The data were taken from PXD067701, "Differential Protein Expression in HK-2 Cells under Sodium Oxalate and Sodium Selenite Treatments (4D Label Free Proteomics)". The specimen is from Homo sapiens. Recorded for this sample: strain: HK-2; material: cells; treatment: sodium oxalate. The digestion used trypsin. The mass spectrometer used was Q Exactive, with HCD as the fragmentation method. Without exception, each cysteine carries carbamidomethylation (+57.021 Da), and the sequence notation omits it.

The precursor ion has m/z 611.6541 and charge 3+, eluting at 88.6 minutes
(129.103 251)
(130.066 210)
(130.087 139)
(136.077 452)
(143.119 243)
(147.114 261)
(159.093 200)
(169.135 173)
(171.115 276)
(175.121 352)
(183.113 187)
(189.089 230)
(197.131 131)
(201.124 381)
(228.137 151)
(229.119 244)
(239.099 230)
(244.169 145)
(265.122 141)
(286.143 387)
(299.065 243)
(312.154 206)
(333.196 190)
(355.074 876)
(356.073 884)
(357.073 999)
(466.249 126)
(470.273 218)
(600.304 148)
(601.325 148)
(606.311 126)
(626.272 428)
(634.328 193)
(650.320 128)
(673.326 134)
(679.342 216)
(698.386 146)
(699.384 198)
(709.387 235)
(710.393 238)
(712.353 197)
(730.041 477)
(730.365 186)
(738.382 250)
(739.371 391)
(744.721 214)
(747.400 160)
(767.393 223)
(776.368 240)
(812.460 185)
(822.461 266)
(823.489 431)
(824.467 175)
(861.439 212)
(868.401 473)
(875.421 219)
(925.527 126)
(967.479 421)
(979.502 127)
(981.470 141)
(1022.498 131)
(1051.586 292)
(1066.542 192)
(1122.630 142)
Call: EVQPDVVVVELCQYR (confidence 0.99)
Formula: C80H129N21O26S; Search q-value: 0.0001; Species: Homo sapiens; Precursor neutral mass: 1831.940 Da; Stretches of unproven order: E1-V2, Q3-V7, Q13-Y14
Peak annotations: 136.08 is Y immonium, 175.12 is y1, 201.12 is a2, 229.12 is b2, 312.15 is int(PDV), 466.25 is y3, 626.27 is y4, 650.32 is b6-18, 730.37 is y12-17^2, 739.37 is y5, 767.39 is b7, 868.40 is y6, 967.48 is y7, 1066.54 is y8